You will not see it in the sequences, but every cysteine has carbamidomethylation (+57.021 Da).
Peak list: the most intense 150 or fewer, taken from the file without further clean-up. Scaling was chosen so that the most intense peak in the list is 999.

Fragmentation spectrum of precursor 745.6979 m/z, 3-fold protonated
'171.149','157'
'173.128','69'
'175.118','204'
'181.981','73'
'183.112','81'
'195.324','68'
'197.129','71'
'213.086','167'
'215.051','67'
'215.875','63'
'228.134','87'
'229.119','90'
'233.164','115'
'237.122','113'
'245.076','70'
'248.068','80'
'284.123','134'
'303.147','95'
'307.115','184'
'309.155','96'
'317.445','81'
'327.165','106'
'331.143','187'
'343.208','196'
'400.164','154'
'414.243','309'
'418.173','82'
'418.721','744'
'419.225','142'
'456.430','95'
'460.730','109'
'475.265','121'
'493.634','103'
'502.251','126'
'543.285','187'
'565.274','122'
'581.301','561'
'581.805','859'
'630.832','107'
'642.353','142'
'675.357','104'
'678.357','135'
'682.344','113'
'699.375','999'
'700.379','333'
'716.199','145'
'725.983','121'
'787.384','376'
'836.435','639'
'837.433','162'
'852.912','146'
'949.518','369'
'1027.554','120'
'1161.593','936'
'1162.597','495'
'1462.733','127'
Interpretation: LGCSLNQN[+0.9840]SVPDIHGVEAPAR
Confidence: 70%
Could also be: LGCSLN[+0.9840]QNSVPDIHGVEAPAR 15%; LGCSLNQ[+0.9840]NSVPDIHGVEAPAR 10%
The site of the modification is ambiguous.
Protein: Dystroglycan 1 (DAG1, Q14118) | Residues: 262-282 | Organism: Homo sapiens | Neutral mass: 2234.072 Da
Peak annotations for the first candidate:
ion	m/z
y1	175.12
int VP	197.13
int PD	213.09
int LN	228.13
int DI	229.12
int CS	248.07
a3	303.15
b3	331.14
y3	343.21
b4-H2O	400.16
y4	414.24
b4	418.17
y8²⁺	418.72
y8²⁺ isotope	419.23
y9²⁺	475.27
y5	543.29
y11²⁺	581.30
y12²⁺	630.83
y6	642.35
y7-NH3	682.34
y7	699.38
y7 isotope	700.38
y15-NH3²⁺	787.38
y8	836.44
y8 isotope	837.43
y16²⁺	852.91
y9	949.52
y11	1161.59
y11 isotope	1162.60
y14	1462.73

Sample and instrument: Organism of origin: Homo sapiens. Sample details: strain: MDA-MB-231; material: conditioned medium (secretome); method: SILAC, Q Exactive. The peptides result from digestion with trypsin. The spectra were recorded with HCD fragmentation.